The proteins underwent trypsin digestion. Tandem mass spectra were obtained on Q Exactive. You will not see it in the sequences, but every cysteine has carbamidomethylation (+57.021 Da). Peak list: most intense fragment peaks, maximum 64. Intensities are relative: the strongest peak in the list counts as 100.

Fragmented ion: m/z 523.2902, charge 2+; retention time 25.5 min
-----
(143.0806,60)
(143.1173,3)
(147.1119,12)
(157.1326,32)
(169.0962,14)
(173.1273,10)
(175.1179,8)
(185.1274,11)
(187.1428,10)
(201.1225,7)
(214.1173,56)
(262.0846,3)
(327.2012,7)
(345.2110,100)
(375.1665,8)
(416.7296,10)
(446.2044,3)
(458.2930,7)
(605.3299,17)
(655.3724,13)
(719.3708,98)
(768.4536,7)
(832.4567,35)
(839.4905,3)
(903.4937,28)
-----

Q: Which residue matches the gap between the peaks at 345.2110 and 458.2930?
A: The difference is 113.0820, which corresponds to leucine or isoleucine (L/I), residue mass 113.0841.

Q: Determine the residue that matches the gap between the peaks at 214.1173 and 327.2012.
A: For a gap of 113.0839, the match is leucine or isoleucine (L/I), with residue mass 113.0841.

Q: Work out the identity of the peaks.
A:
* 147.11 = y1
* 345.21 = y3
* 458.29 = y4
* 605.33 = y5
* 719.37 = y6
* 832.46 = y7
* 416.73 = y7^2
* 903.49 = y8
* 143.08 = b2
* 214.12 = b3
* 327.20 = b4
* 655.37 = y6-CH4SO
* 768.45 = y7-CH4SO
* 839.49 = y8-CH4SO
* 157.13 = int. AL-CO
* 185.13 = int. AL
* 262.08 = int. NM[Oxidation]
* 375.17 = int. LNM[Oxidation]
* 446.20 = int. ALNM[Oxidation]

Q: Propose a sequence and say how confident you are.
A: AAALNM[Oxidation]IPTK
Chance of being right: 0.99
Alternatives: n/a

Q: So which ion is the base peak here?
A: m/z 345.2110 is due to y3, that is, the last 3 residues (PTK), charge 1+.

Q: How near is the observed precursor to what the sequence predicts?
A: m/z (calc) = 523.2892; error = +2.0 ppm.

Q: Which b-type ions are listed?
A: b2, b3 and b4.

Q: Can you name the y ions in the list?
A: y1, y3, y4, y5, y6, y7 and y8.